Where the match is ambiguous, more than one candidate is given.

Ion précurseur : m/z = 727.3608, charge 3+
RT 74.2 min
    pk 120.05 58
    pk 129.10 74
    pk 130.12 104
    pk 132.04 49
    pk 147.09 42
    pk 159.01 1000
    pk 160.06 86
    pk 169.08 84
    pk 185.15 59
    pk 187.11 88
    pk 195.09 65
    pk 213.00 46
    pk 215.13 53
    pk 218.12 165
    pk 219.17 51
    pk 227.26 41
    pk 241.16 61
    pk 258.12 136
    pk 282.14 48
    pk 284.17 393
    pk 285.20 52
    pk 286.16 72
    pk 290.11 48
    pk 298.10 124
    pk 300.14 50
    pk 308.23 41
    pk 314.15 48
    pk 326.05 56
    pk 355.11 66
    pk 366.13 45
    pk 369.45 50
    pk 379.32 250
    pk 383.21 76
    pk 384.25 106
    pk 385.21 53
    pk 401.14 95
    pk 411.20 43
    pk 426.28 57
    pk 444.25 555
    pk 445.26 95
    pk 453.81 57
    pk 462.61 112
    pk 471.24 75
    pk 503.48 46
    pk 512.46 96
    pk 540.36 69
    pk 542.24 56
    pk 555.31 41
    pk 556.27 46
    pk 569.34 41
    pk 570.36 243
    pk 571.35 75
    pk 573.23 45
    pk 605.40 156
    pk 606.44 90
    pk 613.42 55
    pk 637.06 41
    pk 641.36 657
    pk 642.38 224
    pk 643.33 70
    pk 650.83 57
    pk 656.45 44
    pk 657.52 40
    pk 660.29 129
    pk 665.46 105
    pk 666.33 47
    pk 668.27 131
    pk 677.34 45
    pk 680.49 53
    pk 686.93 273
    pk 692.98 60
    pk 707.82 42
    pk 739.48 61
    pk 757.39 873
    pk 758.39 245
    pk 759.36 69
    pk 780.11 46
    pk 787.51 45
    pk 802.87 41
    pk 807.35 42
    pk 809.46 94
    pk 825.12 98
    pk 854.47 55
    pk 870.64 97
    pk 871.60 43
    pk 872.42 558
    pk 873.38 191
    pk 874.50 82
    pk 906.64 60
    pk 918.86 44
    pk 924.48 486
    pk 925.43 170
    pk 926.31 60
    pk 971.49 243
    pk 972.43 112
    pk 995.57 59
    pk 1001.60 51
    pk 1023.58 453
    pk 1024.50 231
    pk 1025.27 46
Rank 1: HGIYVAPADVWVDPSEPEAK
Probability correct: 99%
Close rivals: none close
PTMs: none | Formula: C100H146N24O31 | Intensity explained: 62% | Cleavages seen: 16 of 19 | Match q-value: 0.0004 | Neutral mass: 2179.061 Da | Order not fixed by the main ion series: H1-G2, P7-A8, P17-E18
Annotated peaks: 129.10 is y(1)-H2O; 130.12 is y(1)-NH3; 147.09 is y(1); 159.01 is imm W; 195.09 is b(2); 218.12 is y(2); 308.23 is b(3); 379.32 is y(7) 2+; 426.28 is y(4)-H2O; 444.25 is y(4); 445.26 is y(4) 13C; 471.24 is b(4); 512.46 is b(10) 2+; 555.31 is y(5)-H2O; 556.27 is y(5)-NH3; 570.36 is b(5); 571.35 is b(5) 13C; 573.23 is y(5); 605.40 is b(11) 2+; 641.36 is b(6); 642.38 is b(6) 13C; 660.29 is y(6); 757.39 is y(7); 758.39 is y(7) 13C; 809.46 is b(8); 872.42 is y(8); 873.38 is y(8) 13C; 924.48 is b(9); 925.43 is b(9) 13C; 971.49 is y(9); 972.43 is y(9) 13C; 1023.58 is b(10); 1024.50 is b(10) 13C

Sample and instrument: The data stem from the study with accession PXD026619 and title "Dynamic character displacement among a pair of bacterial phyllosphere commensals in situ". The study covers Rhizobium sp. Leaf68 and Sphingomonas sp. Leaf257. Two leaf commensal bacteria, Sphingomonas Leaf257 and Rhizobium Leaf68, were recovered from Arabidopsis phyllosphere after mono- or co-colonization and their proteomes compared. Growth on agar served as a reference to in planta conditions. The aim was to test whether co-occurrence shifts proteome allocation. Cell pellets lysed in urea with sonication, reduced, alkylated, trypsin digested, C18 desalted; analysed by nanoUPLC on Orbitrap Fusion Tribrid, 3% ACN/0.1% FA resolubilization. The protease used was trypsin. Data were collected with HCD fragmentation on Orbitrap Fusion. Fragments were measured at unit resolution, so match them within 0.5 m/z.